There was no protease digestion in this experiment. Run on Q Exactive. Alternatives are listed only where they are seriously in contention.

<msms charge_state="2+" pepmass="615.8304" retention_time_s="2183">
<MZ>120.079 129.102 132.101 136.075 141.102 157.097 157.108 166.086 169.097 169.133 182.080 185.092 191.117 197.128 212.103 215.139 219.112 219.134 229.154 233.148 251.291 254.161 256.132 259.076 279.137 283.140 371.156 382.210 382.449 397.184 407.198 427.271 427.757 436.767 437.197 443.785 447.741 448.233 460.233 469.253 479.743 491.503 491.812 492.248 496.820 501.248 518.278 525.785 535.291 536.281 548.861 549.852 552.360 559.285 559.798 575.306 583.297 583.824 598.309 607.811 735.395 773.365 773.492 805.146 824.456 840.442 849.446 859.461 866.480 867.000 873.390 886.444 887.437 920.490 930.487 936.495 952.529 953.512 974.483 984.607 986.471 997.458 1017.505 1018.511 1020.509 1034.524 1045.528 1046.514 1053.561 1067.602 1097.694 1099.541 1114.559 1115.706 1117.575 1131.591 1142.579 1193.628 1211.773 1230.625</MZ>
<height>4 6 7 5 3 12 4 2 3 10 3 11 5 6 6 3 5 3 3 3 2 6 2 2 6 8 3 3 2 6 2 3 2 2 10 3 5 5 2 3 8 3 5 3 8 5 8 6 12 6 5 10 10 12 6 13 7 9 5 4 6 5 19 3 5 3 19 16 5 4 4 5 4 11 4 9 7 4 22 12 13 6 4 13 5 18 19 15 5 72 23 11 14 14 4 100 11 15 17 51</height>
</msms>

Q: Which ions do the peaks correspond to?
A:
132.101 y1 +L
279.137 y2 +M[Oxidation]
407.198 y3 +Q
535.291 y4 +K
735.395 y6 +SI
849.446 y7 +N
920.490 y8 +A
1034.524 y9 +N
1131.591 y10 +P
197.128 b2 +VP
382.210 b4 +NA
824.456 b8
952.529 b9 +Q
1099.541 b10 +M[Oxidation]
215.139 y2-CH4SO
1017.505 y9-NH3
1114.559 y10-NH3
169.133 a2
283.140 internal PNA
397.184 internal PNAN

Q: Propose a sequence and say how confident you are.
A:
  VPNANSIKQM[Oxidation]L - 99%

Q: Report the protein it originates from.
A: Smoothelin (SMTN, P53814), residues 795 to 805.

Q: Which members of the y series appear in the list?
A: y1, y2, y3, y4, y6, y7, y8, y9 and y10.

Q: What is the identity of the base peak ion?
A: At m/z 1131.591 the ion is y10, which denotes the last 10 residues (PNANSIKQML), charge 1+.

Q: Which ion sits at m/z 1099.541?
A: For m/z 1099.541, the assignment is b10: the first 10 residues (VPNANSIKQM), charge 1+.